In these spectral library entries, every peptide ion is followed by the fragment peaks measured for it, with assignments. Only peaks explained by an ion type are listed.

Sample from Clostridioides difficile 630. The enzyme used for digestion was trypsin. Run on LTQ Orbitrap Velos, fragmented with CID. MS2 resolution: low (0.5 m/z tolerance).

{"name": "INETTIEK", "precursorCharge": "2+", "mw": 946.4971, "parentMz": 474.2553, "mzs": [147.11, 211.08, 228.09, 258.23, 276.16, 340.21, 357.19, 389.30, 417.80, 465.11, 490.30, 491.42, 591.41, 592.40, 672.40, 702.40, 720.42, 721.41, 783.45, 784.40, 801.46, 816.42, 817.45, 818.44, 834.46, 835.47], "intensities": [2, 6, 24, 3, 5, 3, 11, 4, 5, 57, 14, 2, 29, 4, 2, 6, 100, 18, 2, 4, 3, 3, 9, 3, 47, 9], "label": ["y1", "b2-NH3", "b2", "y2-H2O", "y2", "b3-NH3", "b3", "y3", "y7(2+)", "parent-H2O(2+)", "y4", "y4+i", "y5", "y5+i", "b6", "y6-H2O", "y6", "y6+i", "b7-H2O", "b7-NH3", "b7", "y7-H2O", "y7-NH3", "y7-NH3+i", "y7", "y7+i"]}
Posterior probability: 0.99

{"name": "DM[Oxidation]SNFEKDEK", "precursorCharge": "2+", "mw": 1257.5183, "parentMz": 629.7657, "mzs": [276.12, 391.22, 501.30, 502.32, 519.30, 572.46, 594.32, 611.33, 621.03, 648.41, 740.25, 795.46, 868.41, 909.46, 966.48, 983.44, 984.43, 996.51, 997.50, 1112.47, 1113.44], "intensities": [34, 6, 6, 7, 16, 100, 5, 33, 60, 9, 6, 8, 9, 5, 7, 88, 35, 24, 12, 15, 5], "label": ["y2", "y3", "y4-H2O", "y4-NH3", "y4", "y9(2+)", "b5-NH3", "b5", "parent-H2O(2+)", "y5", "b6", "y6", "b7", "y7", "b8-NH3", "b8", "b8+i", "y8", "y8+i", "b9", "b9+i"]}
Posterior probability: 0.99

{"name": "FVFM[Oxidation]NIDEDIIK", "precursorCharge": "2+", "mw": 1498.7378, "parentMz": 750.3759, "mzs": [247.08, 260.17, 373.34, 394.14, 488.29, 541.31, 617.37, 627.48, 637.36, 638.24, 655.29, 732.41, 733.38, 741.62, 768.40, 769.40, 845.47, 846.49, 883.43, 959.49, 960.48, 1106.51, 1107.54, 1127.49, 1128.51, 1240.64, 1241.58, 1253.63, 1254.61, 1353.65, 1354.63], "intensities": [3, 2, 2, 5, 6, 5, 7, 100, 2, 5, 2, 42, 14, 8, 5, 2, 10, 4, 4, 26, 12, 16, 10, 3, 2, 6, 3, 23, 13, 7, 4], "label": ["b2", "y2", "y3", "b3", "y4", "b4", "y5", "y10(2+)", "b5-H2O", "b5-NH3", "b5", "y6", "y6+i", "parent-H2O(2+)", "b6", "b6+i", "y7", "y7+i", "b7", "y8", "y8+i", "y9", "y9+i", "b9", "b9+i", "b10", "b10+i", "y10", "y10+i", "b11", "b11+i"]}
Posterior probability: 0.99

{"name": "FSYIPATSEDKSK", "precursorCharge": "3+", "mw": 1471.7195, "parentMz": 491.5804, "mzs": [207.05, 235.07, 380.14, 473.13, 481.98, 485.69, 511.22, 538.46, 619.98, 663.47, 962.50, 963.54], "intensities": [8, 9, 3, 10, 37, 2, 2, 13, 100, 39, 4, 2], "label": ["a2", "b2", "b3-H2O", "y9-H2O(2+) or y9-NH3(2+)", "y9(2+)", "parent-H2O(3+)", "b4", "y10(2+)", "y11(2+)", "y12(2+)", "y9", "y9+i"]}
Posterior probability: 0.99

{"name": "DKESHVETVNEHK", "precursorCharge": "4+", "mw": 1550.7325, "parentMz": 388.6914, "mzs": [345.25, 364.45, 413.25, 463.88, 469.44, 478.44, 513.49, 527.27, 528.29, 635.01], "intensities": [18, 16, 24, 100, 32, 32, 16, 47, 12, 14], "label": ["a3", "y6(2+)", "y3 or b7(2+)", "b8(2+)", "b12(3+) or y8-H2O(2+)", "y8(2+)", "b9(2+)", "y4", "y4+i", "b11(2+)"]}
Posterior probability: 0.99

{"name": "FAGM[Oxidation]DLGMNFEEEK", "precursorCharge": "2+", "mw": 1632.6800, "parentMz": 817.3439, "mzs": [387.20, 423.19, 516.28, 520.22, 534.33, 538.23, 623.37, 633.32, 651.31, 652.36, 680.04, 681.30, 682.46, 690.37, 708.50, 744.09, 795.41, 796.39, 839.40, 926.46, 927.46, 953.52, 983.45, 984.47, 1083.54, 1096.57, 1097.58, 1100.50, 1101.59, 1211.60, 1212.59, 1229.59, 1415.68, 1416.70, 1487.67], "intensities": [7, 4, 4, 12, 11, 10, 4, 9, 21, 6, 5, 15, 5, 4, 34, 10, 38, 19, 7, 18, 6, 6, 100, 44, 5, 29, 14, 6, 5, 24, 18, 7, 8, 7, 7], "label": ["y3-H2O", "b4", "y4-H2O", "b5-H2O", "y4", "b5", "a6", "b6-H2O", "b6", "b6+i", "y11(2+)", "y5", "y5+i", "b7-H2O", "y12(2+) or b7", "y13(2+)", "y6", "y6+i", "b8", "y7", "y7+i", "b9", "y8", "y8+i", "b10-NH3", "y9", "y9+i", "b10", "b10+i", "y10", "y10+i", "b11", "y12", "y12+i", "b13"]}
Posterior probability: 0.99